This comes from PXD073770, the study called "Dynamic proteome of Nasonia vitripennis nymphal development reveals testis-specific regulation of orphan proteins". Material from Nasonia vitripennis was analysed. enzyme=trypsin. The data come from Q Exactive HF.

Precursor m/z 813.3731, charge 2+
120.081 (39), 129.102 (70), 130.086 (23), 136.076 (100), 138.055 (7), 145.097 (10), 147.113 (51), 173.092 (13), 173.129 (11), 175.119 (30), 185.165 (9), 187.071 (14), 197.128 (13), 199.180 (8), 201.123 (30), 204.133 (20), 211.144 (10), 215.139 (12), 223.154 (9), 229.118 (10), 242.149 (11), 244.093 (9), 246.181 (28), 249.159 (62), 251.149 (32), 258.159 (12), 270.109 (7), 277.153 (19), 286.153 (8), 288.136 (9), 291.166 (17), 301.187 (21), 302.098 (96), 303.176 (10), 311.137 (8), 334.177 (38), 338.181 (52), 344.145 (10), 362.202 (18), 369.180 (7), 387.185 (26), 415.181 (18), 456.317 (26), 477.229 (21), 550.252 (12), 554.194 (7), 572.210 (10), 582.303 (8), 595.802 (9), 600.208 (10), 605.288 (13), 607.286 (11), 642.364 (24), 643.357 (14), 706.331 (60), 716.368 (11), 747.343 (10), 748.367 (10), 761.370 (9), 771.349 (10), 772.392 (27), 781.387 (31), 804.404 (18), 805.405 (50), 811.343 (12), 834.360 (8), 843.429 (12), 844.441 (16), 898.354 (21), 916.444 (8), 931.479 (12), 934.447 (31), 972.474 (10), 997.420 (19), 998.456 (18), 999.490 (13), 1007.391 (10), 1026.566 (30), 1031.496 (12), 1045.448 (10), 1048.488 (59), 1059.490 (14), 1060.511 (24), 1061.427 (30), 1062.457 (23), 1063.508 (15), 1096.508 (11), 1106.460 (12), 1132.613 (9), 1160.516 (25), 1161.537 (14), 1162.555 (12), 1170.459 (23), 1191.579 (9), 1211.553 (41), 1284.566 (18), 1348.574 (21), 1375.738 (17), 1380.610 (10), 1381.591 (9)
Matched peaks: immonium Y 136.076, b3+ 302.098, y1-H2O+ 129.102, y7+ 706.331, y10+ 1048.488, y1+ 147.113, y8+ 805.405, y11+ 1211.553, y9+ 934.447, a4+ 387.185, y1-NH3+ 130.086, y5+ 477.229, y2+ 204.133, b4+ 415.181, y4+ 362.202, y3+ 291.166, b2+ 187.071, y6+ 605.288, DDL internal 344.145
Proposed peptide: ADDLYNEVTQDASGK [fairly high, 90%]
Formula: C67H104N18O29 | Monoisotopic mass: 1624.7217 Da | Precursor error: +6.1 ppm | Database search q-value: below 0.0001 | Species: Nasonia vitripennis | Observed mass: 1624.732 Da | Order not shown by the fragments: A1-D2
Likely also present: YIGMVYSGM(+15.99)GPDYR, charge 2, m/z 812.86; its peaks: y1+ 175.119, b2+ 277.153, b3+ 334.177, y2+ 338.181, y5+ 607.286, y7+ 811.343, y9+ 1061.427